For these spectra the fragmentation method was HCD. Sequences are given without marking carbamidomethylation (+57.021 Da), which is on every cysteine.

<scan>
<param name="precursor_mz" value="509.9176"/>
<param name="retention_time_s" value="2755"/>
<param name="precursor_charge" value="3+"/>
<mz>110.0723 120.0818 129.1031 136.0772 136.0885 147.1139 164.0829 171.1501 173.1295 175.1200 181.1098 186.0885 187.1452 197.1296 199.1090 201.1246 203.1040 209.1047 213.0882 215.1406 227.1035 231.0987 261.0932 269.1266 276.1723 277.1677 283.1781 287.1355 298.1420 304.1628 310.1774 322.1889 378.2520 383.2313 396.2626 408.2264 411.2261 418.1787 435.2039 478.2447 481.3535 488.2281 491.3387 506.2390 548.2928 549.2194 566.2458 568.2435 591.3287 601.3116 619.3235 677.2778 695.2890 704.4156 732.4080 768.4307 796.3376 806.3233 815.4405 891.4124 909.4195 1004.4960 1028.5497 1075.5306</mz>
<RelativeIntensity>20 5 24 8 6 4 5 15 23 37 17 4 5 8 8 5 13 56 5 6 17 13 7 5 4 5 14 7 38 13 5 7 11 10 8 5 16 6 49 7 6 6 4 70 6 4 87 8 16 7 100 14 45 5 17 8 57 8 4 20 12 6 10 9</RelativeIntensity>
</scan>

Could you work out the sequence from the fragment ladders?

Converting the precursor at m/z 509.9176 (3+) to neutral mass gives 1526.731 Da.

y series from the C-terminal end, starting value H2O + H+ (19.018):
y1 175.1200: +156.1022 = R
y2 304.1628: +129.0428 = E
y4 566.2458: +262.0830 = a gap that may be D + F, or M + M (this step gives no order)
y5 695.2890: +129.0432 = E
y6 796.3376: +101.0486 = T
y7 909.4195: +113.0819 = L/I
MH+ - last y ion: 618.32 = an unread stretch

b series from the N-terminal end, starting value H+ (1.007):
b2 209.1047: +208.0974 = a gap that may be A + H (this step gives no order)
b4 435.2039: +226.0992 = a gap that may be E + P (this step gives no order)
b5 506.2390: +71.0351 = A
b6 619.3235: +113.0845 = L/I
b7 732.4080: +113.0845 = L/I

Sequence with mass gaps: <gap 208.0974><gap 226.0992>ALLTE<gap 262.0830>ER. Each L may be isoleucine.

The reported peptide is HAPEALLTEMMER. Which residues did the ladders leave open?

- HA: calculated 208.096, observed 208.0974
- PE: calculated 226.095, observed 226.0992
- MM: calculated 262.081, observed 262.0830
Total: 1526.722 Da calculated, 1526.731 Da from the precursor.

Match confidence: very high
Peaks accounted for: H immonium at 110.0723, y1 at 175.1200, a2 at 181.1098, int(LT-CO) at 187.1452, int(LT-H2O) at 197.1296, int(PE-CO) at 199.1090, int(TE-CO) at 203.1040, b2 at 209.1047, int(TE-H2O) at 213.0882, int(LT) at 215.1406, int(PE) at 227.1035, int(TE) at 231.0987, int(EM) at 261.0932, y2-NH3 at 287.1355, int(APE) at 298.1420, y2 at 304.1628, b8-H2O^2 at 408.2264, int(PEAL) at 411.2261, y3-NH3 at 418.1787, b4 at 435.2039, a5 at 478.2447, b5-H2O at 488.2281, b5 at 506.2390, y4-NH3 at 549.2194, y4 at 566.2458, a6 at 591.3287, b6-H2O at 601.3116, b6 at 619.3235, y5-H2O at 677.2778, y5 at 695.2890, a7 at 704.4156, b7 at 732.4080, y6 at 796.3376, b8-H2O at 815.4405, y7-H2O at 891.4124, y7 at 909.4195, y8-H2O at 1004.4960, b10-H2O at 1075.5306